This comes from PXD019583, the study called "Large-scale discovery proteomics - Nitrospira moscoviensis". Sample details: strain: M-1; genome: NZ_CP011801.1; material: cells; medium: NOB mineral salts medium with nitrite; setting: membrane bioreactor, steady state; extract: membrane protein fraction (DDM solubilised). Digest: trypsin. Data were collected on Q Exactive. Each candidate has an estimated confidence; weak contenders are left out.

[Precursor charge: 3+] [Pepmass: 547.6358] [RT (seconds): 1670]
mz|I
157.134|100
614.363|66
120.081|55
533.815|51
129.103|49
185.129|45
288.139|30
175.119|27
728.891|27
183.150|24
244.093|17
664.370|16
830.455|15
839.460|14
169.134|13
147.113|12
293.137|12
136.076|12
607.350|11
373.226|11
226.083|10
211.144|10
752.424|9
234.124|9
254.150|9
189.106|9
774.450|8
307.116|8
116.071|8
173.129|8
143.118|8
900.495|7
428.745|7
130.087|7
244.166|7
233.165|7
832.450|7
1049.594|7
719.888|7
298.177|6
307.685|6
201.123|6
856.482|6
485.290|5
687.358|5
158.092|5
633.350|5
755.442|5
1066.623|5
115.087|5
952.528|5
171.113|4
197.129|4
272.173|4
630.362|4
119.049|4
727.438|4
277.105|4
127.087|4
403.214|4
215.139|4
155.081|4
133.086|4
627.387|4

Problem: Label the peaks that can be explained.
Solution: 120.081 -> F immonium, 157.134 -> a2, 158.092 -> y1-NH3, 173.129 -> internal-IS-CO, 175.119 -> y1, 183.150 -> internal-PI-CO, 185.129 -> b2, 201.123 -> internal-IS, 211.144 -> internal-PI, 226.083 -> internal-EN-H2O, 244.093 -> internal-EN, 272.173 -> y2, 298.177 -> internal-PIS, 403.214 -> y3, 428.745 -> y7^2, 485.290 -> y8^2, 533.815 -> y9^2, 607.350 -> y10^2, 664.370 -> y11^2, 719.888 -> y12-H2O^2, 728.891 -> y12^2, 752.424 -> y6-NH3, 839.460 -> y7-NH3, 856.482 -> y7, 1049.594 -> y9-NH3, 1066.623 -> y9

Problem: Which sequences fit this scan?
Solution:
  AIENFPISPLRMPR (confidence 0.99)